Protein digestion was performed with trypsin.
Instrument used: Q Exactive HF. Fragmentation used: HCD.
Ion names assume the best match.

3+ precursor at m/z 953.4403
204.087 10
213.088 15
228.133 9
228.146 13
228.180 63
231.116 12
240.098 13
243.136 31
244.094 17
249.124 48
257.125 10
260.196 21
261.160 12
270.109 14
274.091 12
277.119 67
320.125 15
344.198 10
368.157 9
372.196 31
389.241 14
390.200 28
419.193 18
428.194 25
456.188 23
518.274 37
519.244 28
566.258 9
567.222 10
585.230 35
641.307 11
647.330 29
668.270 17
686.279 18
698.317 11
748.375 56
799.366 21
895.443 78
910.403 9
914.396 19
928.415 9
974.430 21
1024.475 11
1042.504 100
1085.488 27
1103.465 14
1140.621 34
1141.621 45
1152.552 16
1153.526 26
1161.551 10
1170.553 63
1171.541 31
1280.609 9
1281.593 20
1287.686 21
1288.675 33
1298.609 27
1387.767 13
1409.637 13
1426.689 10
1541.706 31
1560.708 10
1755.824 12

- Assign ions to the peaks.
  260.196  y2
389.241  y3
518.274  y4
647.330  y5
748.375  y6
895.443  y7
1042.504  y8
1170.553  y9
1298.609  y10
1426.689  y11
1541.706  y12
1755.824  y14
277.119  b2
390.200  b3
519.244  b4
974.430  b8
1103.465  b9
1560.708  b13
1152.552  y9-18
1153.526  y9-17
1280.609  y10-18
1281.593  y10-17
641.307  y10-17(2+)
1409.637  y11-17
1161.551  y19-18(2+)
372.196  b3-18
249.124  a2
213.088  internal PD
243.136  internal LE
244.094  internal DQ
257.125  internal QQ
261.160  internal FL
270.109  internal PDG
456.188  internal PDGW
585.230  internal PDGWE
686.279  internal PDGWET

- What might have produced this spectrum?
  EFLEPDGWETLDQQQFFTEEELK (near certain, 99%)

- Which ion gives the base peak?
  m/z 1042.504 = y8; the last 8 residues (FFTEEELK), charge 1+.